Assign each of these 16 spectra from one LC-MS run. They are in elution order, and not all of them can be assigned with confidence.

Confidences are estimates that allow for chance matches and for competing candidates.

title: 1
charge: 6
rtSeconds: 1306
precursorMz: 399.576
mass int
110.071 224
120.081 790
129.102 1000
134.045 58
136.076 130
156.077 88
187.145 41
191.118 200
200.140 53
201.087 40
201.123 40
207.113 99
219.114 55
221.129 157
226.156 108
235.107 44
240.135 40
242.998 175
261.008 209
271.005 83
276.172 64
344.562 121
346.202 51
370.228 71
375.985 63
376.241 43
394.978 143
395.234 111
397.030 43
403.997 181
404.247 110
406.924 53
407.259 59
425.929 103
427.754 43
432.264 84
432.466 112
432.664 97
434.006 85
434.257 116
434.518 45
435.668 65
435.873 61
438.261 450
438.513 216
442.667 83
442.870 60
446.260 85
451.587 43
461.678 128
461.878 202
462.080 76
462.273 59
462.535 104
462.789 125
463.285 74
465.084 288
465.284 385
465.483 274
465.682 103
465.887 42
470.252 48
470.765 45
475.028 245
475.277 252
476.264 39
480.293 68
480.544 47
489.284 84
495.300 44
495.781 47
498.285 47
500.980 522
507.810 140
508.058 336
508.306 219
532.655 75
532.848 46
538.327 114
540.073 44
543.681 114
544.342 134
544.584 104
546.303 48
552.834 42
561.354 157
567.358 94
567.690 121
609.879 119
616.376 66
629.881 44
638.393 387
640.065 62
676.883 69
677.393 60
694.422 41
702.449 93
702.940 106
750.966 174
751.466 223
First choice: AFKQAFAKPKGPGGKRGHKRLI, probability 98%
Molecular formula: C110H182N36O24; Backbone bonds with an ion: 11 of 21; Neutral mass: 2391.412 Da; Residues whose order the peaks leave open: A1-F2, K3-Q4, G14-I22
Fragment ions:
532.85: y9++
561.35: y10++
609.88: y11++
406.92: y11+++
638.39: y12++
425.93: y12+++
702.45: y13++
750.97: y14++
500.98: y14+++
543.68: y15+++
567.36: y16+++
616.38: y17+++
640.07: y18+++
219.11: b2
546.30: b5
552.83: y10-NH3++
629.88: y12-NH3++
191.12: a2
110.07: imm H
120.08: imm F
407.26: y11+++ iso1
567.69: y16+++ iso1
751.47: y14++ iso1

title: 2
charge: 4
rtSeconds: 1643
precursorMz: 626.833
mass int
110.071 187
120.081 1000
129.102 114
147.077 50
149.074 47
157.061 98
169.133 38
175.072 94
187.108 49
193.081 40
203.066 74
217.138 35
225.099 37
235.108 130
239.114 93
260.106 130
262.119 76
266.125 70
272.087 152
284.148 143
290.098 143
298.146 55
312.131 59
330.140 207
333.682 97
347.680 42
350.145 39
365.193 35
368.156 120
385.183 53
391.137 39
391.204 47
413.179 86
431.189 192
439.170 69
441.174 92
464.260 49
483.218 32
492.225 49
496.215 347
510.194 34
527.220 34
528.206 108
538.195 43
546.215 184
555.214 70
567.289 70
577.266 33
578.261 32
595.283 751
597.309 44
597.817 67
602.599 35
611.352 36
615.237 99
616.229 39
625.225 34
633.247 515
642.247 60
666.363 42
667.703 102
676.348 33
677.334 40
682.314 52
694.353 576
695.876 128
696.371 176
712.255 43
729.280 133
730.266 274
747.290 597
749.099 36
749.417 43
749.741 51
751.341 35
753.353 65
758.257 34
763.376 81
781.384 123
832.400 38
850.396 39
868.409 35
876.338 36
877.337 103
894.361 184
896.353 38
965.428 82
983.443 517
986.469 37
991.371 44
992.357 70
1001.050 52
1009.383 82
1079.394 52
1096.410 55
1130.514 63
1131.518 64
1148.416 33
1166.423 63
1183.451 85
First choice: MQMLPKEKQPVAGSEGAQYRKK, probability 60%
Neutral mass: 2503.303 Da
Fragment ions:
597.82: y11++
695.88: y13++
464.26: y13+++
1001.05: y18++
667.70: y18+++
260.11: b2
365.19: b6++
129.10: y1-H2O
597.31: b10-H2O++
Another precursor seems to contribute: TEHQVVSSDFNSDTHSS/3 at m/z 626.27, with y2 193.08, y3 330.14, b3 368.16, y4 431.19, b4 496.22, y5 546.22, b5 595.28, y6 633.25, b6 694.35, y7 747.29, b7 781.38, y8 894.36, b9 983.44, y9 1009.38, b10 1130.51, y11 1183.45

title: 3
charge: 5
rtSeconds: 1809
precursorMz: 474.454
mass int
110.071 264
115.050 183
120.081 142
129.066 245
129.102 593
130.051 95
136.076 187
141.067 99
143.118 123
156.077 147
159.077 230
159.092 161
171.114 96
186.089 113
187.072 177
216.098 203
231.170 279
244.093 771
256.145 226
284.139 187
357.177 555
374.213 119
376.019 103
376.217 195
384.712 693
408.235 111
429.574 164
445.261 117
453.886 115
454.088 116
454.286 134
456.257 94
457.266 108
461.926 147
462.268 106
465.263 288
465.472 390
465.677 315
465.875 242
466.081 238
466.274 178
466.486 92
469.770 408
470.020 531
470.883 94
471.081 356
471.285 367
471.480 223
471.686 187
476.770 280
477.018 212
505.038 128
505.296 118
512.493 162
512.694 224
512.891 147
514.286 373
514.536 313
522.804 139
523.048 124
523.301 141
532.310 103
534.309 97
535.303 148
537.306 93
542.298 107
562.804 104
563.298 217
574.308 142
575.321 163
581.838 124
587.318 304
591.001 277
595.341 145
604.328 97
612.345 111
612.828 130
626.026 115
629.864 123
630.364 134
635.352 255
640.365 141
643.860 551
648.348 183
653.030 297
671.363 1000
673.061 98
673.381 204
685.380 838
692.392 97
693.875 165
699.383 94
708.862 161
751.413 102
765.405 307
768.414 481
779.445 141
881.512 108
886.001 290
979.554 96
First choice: AGGEPWGAKKPRHDLPPYRVH, probability 98%
Molecular formula: C108H162N34O27; Backbone bonds with an ion: 11 of 20; Neutral mass: 2367.234 Da; Residues whose order the peaks leave open: A1-G2, G7-K10, P11-D14, Y18-V20
Fragment ions:
156.08: y1
574.31: y4
671.36: y5
768.41: y6
384.71: y6++
881.51: y7
693.88: y11++
886.00: y15++
591.00: y15+++
653.03: y16+++
685.38: y17+++
129.07: b2
186.09: b3
244.09: GGE internal
110.07: imm H
136.08: imm Y
159.09: imm W

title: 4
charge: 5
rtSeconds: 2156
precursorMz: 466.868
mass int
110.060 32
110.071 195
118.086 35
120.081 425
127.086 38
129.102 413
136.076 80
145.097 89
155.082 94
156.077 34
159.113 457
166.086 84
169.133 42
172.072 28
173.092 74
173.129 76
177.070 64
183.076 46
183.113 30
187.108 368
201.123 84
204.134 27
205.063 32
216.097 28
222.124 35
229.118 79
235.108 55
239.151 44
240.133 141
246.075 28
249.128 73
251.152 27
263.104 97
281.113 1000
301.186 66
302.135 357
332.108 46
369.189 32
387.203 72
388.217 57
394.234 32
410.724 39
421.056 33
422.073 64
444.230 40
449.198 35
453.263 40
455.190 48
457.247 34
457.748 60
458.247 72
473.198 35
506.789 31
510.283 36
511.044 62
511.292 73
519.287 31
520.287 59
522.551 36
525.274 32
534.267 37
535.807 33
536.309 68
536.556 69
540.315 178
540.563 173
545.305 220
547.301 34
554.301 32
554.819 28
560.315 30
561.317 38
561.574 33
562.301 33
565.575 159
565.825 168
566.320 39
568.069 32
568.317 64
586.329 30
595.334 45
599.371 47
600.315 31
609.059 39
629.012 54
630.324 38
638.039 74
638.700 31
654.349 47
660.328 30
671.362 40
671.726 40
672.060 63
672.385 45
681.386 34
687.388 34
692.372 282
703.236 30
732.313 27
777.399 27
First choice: unassigned
Neutral mass: 2329.304 Da

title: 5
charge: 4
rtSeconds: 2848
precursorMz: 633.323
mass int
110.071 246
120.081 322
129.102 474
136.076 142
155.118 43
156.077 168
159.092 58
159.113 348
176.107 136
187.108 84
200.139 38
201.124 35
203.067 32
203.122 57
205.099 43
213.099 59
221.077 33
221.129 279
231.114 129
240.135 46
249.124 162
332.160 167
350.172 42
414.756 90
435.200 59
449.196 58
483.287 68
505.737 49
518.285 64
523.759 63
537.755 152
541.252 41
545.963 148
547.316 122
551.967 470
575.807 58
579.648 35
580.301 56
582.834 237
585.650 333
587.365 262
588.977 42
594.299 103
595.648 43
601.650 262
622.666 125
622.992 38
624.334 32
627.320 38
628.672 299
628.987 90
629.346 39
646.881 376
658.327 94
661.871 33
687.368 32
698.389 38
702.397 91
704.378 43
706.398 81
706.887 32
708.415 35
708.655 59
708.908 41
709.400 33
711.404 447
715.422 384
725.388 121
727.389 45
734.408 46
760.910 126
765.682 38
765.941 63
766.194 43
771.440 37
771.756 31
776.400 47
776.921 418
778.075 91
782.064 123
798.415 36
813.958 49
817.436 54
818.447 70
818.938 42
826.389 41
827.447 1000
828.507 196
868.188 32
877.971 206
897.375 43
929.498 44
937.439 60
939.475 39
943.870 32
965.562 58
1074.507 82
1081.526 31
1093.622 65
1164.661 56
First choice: SVDSHFSHLAWINTPRKNGGLGH, probability 90%
Molecular formula: C112H168N36O32; Backbone bonds with an ion: 8 of 22; Neutral mass: 2529.263 Da; Residues whose order the peaks leave open: S1-V2, D3-F6, S7-H8, W11-I12, N13-L21
Fragment ions:
156.08: y1
213.10: y2
575.81: y11++
725.39: y13++
760.91: y14++
817.44: y15++
929.50: y17++
782.06: y21+++
187.11: b2
897.38: b8
449.20: b8++
505.74: b9++
1081.53: b10
541.25: b10++
159.11: a2
110.07: imm H
120.08: imm F
159.09: imm W

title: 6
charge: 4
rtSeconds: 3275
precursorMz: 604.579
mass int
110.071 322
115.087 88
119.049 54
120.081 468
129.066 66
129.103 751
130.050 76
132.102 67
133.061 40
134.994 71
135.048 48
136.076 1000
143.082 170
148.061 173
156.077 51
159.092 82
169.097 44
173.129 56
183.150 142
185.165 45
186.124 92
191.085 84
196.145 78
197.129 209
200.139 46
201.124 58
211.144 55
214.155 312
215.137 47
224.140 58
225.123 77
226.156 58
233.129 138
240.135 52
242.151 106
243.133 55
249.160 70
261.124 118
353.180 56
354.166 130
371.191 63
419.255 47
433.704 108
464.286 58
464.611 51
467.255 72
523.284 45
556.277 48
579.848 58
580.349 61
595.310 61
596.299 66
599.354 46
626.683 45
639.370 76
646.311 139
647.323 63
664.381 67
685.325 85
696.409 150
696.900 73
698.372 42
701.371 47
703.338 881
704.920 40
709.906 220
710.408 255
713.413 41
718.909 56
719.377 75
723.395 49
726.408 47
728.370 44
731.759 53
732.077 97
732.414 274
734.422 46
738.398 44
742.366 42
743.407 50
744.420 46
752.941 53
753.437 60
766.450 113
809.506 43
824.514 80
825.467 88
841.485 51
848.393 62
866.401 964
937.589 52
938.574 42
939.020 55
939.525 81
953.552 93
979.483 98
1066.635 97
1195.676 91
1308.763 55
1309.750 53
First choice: QIELEKPKPIPYIYGSRGPTE, probability 90%
Molecular formula: C111H175N27O33; Backbone bonds with an ion: 7 of 20; Neutral mass: 2414.287 Da; Residues whose order the peaks leave open: Q1-I2, L4-Y12, S16-T20
Fragment ions:
148.06: y1
646.31: y6
703.34: y7
866.40: y8
433.70: y8++
979.48: y9
242.15: b2
371.19: b3
718.91: b12++
130.05: y1-H2O
685.33: y7-H2O
848.39: y8-H2O
224.14: b2-H2O
225.12: b2-NH3
353.18: b3-H2O
354.17: b3-NH3
467.26: b4-NH3
595.31: b5-H2O
596.30: b5-NH3
579.85: b10-H2O++
709.91: b12-H2O++
766.45: b13-H2O++
214.16: a2
183.15: PI-CO internal
211.14: PI internal
215.14: IE-CO internal
226.16: KP internal
233.13: PY-CO internal
243.13: IE internal
261.12: PY internal
696.41: PKPIPY internal
136.08: imm Y
580.35: b10-H2O++ iso1
710.41: b12-H2O++ iso1

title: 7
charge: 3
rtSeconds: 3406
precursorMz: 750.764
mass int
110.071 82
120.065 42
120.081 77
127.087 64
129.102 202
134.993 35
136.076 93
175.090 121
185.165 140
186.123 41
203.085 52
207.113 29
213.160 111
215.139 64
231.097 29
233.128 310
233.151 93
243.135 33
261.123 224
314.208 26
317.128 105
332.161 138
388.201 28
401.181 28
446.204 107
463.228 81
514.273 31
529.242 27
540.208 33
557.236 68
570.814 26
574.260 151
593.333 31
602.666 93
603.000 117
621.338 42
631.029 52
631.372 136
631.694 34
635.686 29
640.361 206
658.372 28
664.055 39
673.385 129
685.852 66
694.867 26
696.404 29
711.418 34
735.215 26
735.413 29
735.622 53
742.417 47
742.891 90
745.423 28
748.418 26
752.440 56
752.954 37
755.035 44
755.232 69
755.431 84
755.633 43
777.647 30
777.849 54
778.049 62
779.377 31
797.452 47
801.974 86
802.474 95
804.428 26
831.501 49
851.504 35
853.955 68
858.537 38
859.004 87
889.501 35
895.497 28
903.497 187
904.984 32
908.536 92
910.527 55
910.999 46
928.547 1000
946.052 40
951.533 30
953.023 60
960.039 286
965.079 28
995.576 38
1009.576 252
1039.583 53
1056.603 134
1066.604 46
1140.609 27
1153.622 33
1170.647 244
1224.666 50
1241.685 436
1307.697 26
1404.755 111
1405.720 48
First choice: AMNVGKARGFFKKGDVVIVLT, probability 90%
Molecular formula: C103H172N28O26S; Backbone bonds with an ion: 9 of 20; Neutral mass: 2249.270 Da; Residues whose order the peaks leave open: A1-M2, V4-K12, K13-D15
Fragment ions:
120.07: y1
233.15: y2
203.09: b2
317.13: b3
1307.70: b12
804.43: b15++
853.96: b16++
903.50: b17++
960.04: b18++
1009.58: b19++
215.14: y2-H2O
314.21: y3-H2O
951.53: b18-NH3++
175.09: a2
120.08: imm F

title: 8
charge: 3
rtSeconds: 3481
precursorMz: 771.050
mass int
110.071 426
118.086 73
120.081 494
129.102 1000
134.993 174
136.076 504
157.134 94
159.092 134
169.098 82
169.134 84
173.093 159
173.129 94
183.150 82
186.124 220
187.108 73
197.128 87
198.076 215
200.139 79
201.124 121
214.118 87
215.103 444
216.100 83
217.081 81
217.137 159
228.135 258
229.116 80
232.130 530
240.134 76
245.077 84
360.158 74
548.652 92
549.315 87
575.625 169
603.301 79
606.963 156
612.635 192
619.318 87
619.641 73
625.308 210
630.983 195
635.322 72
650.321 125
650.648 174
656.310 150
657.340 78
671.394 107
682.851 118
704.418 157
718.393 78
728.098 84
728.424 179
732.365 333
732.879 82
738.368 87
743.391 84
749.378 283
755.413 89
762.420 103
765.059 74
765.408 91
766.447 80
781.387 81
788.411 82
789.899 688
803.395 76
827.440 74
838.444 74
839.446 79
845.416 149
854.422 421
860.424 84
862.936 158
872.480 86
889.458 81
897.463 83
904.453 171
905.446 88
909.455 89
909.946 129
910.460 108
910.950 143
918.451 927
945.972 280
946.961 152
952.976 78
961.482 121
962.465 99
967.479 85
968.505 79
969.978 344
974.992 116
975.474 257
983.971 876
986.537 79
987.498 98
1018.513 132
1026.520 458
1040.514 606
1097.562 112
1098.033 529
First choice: AAVFRGRMSMKEVDEQMLNV, probability 90%
Molecular formula: C97H163N29O30S3; Backbone bonds with an ion: 7 of 19; Neutral mass: 2310.128 Da; Residues whose order the peaks leave open: A1-E12, V13-D14
Fragment ions:
118.09: y1
232.13: y2
682.85: b12++
789.90: b14++
854.42: b15++
918.45: b16++
983.97: b17++
1040.51: b18++
214.12: y2-H2O
215.10: y2-NH3
781.39: b14-NH3++
845.42: b15-H2O++
120.08: imm F

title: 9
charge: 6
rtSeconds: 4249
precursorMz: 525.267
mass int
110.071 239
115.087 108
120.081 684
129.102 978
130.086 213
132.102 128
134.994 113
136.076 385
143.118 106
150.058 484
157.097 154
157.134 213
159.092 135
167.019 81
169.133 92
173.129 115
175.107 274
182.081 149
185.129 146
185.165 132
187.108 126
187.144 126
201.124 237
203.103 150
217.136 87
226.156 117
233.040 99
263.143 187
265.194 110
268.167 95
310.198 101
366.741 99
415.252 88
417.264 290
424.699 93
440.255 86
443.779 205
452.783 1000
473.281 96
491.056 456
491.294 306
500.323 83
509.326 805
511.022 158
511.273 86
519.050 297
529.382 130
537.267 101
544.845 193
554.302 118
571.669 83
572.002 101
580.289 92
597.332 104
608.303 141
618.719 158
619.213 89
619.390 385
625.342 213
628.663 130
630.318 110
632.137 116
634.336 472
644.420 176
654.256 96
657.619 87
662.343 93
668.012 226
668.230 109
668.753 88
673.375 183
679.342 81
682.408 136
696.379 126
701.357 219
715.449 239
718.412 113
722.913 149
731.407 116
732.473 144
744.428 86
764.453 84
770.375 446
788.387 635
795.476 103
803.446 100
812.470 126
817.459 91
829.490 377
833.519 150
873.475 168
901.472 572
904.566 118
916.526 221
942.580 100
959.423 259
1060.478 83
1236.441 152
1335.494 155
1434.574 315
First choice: no confident match
Neutral mass: 3145.558 Da

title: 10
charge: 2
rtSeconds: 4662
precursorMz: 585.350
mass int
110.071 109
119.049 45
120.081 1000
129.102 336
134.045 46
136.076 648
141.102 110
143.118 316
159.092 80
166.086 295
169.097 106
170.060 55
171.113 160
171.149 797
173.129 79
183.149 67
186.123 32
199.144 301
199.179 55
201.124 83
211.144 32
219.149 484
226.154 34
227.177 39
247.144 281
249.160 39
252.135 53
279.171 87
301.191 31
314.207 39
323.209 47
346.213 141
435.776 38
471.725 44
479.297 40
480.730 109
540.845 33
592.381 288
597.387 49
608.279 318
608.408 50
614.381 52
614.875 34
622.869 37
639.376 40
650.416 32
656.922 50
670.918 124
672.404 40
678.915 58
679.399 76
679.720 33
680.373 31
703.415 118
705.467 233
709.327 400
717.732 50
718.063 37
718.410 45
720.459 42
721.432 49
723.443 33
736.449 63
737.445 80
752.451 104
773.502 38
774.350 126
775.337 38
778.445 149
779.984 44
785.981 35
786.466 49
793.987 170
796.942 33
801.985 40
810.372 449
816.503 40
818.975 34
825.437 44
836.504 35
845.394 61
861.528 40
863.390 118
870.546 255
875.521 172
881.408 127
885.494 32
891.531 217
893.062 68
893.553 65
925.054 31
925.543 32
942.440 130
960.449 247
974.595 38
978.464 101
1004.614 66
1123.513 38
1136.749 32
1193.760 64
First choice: TPAIPAVAGILF, probability 40%; or GIEPPKGVLLF, probability 30%
Neutral mass: 1168.685 Da
Fragment ions under the best match:
166.09: y1
279.17: y2
721.43: b8
778.45: b9
891.53: b10
1004.61: b11
252.14: b3-H2O
703.42: b8-H2O
171.11: a2
120.08: imm F

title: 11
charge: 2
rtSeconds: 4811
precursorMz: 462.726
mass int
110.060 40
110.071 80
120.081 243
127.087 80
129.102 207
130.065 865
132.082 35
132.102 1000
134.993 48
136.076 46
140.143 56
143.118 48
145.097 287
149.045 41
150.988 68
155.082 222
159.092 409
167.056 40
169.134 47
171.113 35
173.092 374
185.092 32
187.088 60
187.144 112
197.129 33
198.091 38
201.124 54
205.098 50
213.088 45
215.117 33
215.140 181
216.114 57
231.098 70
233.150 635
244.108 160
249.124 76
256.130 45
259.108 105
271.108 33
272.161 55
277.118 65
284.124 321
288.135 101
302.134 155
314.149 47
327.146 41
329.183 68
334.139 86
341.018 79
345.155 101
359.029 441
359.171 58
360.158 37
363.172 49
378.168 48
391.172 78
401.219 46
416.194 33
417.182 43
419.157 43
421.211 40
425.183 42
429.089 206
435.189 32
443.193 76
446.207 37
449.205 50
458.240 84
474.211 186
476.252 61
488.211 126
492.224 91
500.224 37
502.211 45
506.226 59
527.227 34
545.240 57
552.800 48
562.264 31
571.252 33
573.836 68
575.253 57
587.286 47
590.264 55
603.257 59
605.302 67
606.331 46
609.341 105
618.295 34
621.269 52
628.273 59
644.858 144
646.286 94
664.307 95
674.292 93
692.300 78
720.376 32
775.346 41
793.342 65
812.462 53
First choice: ATEFGWTL, probability 95%
Molecular formula: C44H61N9O13; Backbone bonds with an ion: 6 of 7; Neutral mass: 923.437 Da; Residues whose order the peaks leave open: A1-T2
Fragment ions:
132.10: y1
233.15: y2
476.25: y4
173.09: b2
302.13: b3
449.21: b4
506.23: b5
692.30: b6
793.34: b7
215.14: y2-H2O
401.22: y3-H2O
458.24: y4-H2O
605.30: y5-H2O
155.08: b2-H2O
284.12: b3-H2O
488.21: b5-H2O
674.29: b6-H2O
775.35: b7-H2O
145.10: a2
421.21: a4
664.31: a6
205.10: FG internal
213.09: TE-H2O internal
216.11: GW-CO internal
231.10: TE internal
244.11: GW internal
249.12: EF-CO internal
259.11: EF-H2O internal
277.12: EF internal
288.14: WT internal
327.15: GWT-H2O internal
334.14: EFG internal
345.16: GWT internal
360.16: TEF-H2O internal
378.17: TEF internal
435.19: TEFG internal
492.22: FGWT internal
120.08: imm F
159.09: imm W

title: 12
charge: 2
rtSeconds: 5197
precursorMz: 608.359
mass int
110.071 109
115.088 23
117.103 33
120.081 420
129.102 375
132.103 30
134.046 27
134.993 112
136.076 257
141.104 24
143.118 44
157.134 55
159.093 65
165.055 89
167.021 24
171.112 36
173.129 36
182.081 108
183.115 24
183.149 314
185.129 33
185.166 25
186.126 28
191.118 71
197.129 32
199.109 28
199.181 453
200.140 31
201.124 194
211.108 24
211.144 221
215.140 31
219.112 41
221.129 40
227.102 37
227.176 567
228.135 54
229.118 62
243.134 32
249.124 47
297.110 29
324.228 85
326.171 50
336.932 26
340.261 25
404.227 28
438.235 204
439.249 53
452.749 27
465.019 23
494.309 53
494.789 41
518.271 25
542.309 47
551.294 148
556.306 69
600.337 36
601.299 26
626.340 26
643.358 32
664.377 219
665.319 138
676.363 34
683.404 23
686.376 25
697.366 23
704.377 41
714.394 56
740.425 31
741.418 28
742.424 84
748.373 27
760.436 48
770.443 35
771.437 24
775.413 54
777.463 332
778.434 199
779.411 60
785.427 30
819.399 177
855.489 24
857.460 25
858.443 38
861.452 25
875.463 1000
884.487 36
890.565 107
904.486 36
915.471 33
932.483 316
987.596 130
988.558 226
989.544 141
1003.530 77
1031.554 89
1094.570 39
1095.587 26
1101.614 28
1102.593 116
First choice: DLPLLLFRTQ, probability 90%
Molecular formula: C57H94N14O15; Backbone bonds with an ion: 6 of 9; Neutral mass: 1214.703 Da; Residues whose order the peaks leave open: D1-L2, R8-Q10
Fragment ions:
404.23: y3
551.29: y4
664.38: y5
777.46: y6
987.60: y8
494.31: y8++
229.12: b2
326.17: b3
439.25: b4
760.44: y6-NH3
211.11: b2-H2O
201.12: a2
120.08: imm F

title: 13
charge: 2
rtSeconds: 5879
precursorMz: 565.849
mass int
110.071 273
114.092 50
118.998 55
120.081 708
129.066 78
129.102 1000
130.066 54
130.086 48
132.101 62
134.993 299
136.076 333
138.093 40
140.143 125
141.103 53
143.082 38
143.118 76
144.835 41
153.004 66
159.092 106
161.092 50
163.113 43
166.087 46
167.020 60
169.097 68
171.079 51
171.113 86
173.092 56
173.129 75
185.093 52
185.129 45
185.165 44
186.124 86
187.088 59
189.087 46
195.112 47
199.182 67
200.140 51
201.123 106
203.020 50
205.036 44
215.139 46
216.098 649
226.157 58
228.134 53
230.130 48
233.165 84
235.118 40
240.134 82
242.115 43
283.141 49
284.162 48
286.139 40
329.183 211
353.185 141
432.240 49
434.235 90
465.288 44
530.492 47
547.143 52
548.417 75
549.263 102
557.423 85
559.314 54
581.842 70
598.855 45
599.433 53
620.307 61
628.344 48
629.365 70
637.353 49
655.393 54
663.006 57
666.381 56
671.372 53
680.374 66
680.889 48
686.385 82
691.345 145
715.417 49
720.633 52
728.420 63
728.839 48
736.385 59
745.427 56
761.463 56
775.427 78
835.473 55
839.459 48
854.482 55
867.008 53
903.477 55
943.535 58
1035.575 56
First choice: not identified
Neutral mass: 1129.683 Da

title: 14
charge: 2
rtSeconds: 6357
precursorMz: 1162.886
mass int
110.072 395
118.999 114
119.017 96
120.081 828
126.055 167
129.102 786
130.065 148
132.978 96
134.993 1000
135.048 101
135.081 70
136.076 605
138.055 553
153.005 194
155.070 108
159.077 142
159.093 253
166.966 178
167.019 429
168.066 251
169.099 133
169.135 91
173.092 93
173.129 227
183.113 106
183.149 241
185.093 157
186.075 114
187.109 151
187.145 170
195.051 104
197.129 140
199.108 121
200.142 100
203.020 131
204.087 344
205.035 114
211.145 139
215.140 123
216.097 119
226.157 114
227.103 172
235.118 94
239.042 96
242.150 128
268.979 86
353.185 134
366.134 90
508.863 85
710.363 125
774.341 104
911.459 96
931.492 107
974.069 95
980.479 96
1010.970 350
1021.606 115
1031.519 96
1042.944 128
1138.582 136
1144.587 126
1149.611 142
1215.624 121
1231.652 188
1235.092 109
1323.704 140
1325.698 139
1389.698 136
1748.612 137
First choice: none found
Neutral mass: 2323.757 Da

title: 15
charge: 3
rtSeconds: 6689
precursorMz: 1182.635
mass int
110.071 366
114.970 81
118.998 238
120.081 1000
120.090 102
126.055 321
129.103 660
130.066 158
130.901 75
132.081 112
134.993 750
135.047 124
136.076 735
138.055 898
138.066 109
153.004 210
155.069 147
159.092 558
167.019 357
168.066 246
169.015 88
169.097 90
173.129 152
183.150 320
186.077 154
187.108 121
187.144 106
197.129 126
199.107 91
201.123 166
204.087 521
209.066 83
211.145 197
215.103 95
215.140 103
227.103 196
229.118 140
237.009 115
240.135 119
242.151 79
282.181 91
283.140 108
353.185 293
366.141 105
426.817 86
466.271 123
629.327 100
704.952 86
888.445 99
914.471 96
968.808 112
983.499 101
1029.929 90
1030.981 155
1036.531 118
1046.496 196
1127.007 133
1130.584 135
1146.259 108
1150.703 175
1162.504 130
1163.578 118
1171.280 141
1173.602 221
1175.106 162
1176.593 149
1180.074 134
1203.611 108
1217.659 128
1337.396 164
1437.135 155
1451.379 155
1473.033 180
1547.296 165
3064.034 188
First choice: not identified
Neutral mass: 3544.883 Da

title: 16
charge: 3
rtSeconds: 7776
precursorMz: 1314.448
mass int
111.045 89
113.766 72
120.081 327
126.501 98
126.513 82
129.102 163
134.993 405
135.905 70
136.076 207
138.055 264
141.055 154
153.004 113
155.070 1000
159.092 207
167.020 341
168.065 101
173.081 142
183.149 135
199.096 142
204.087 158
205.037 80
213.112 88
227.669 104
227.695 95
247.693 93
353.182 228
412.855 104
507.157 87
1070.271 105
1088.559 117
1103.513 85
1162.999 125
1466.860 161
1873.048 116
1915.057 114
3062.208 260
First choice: unassigned
Neutral mass: 3940.322 Da

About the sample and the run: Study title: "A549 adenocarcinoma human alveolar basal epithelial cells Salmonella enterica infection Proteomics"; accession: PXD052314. The study covers Escherichia coli and Homo sapiens. Recorded for this sample: strain: A549; material: cells. No protease was used to prepare these peptides. MS/MS on Orbitrap Exploris 480, fragmentation by HCD.